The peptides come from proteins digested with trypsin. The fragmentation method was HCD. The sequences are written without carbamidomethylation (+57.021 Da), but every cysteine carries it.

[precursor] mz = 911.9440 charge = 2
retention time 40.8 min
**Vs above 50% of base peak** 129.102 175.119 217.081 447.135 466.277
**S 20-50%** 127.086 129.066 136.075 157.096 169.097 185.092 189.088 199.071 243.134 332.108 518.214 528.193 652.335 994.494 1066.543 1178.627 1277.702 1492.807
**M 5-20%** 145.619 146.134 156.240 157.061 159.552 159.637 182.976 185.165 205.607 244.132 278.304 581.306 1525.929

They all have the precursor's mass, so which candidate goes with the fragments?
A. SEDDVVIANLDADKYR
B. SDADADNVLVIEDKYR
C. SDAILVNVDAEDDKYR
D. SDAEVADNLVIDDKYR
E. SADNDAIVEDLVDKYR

Best fit: A

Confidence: 0.99
Matched peaks: {"imm. Y": 136.075, "y1": 175.119, "a2": 189.088, "b2-H2O": 199.071, "b2": 217.081, "b3": 332.108, "b4": 447.135, "y3": 466.277, "b5-H2O": 528.193, "y4": 581.306, "y5": 652.335, "y8": 994.494, "y10": 1178.627}